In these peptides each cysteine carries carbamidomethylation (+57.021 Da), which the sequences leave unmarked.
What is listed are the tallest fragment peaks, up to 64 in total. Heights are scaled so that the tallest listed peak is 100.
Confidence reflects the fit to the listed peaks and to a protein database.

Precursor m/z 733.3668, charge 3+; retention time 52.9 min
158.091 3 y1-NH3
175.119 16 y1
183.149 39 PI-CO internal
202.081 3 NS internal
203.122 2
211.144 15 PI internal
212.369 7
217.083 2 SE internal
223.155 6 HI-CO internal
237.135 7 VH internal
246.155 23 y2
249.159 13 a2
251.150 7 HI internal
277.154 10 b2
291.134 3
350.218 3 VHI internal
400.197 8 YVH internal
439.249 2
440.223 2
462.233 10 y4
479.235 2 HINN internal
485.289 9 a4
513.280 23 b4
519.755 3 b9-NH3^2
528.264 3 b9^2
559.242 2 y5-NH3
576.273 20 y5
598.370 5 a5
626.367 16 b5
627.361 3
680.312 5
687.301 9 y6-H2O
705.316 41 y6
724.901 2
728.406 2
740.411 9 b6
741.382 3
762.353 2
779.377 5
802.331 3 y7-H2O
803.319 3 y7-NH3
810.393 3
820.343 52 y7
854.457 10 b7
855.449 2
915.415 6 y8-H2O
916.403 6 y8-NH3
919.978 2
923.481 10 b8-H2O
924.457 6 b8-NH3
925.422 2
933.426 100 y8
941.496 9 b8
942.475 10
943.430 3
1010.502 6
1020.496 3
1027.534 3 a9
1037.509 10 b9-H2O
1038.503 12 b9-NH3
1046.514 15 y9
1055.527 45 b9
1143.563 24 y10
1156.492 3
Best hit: IYVHINNSNPILDENSEAR
Confidence: 99%
Runners-up: none close
Modified residues: none; Theoretical neutral mass: 2197.0764 Da; Matched intensity: 90%; Observed mass: 2197.079 Da

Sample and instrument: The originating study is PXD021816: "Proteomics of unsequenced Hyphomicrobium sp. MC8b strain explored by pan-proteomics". This sample is of Hyphomicrobium sp. MC8b origin. Sample conditions: strain: MC8b; material: cells; medium: mineral minimal medium; time: exponential phase; genome: PRJEB40967. Cleaved with trypsin. Acquisition was done on Q Exactive HF.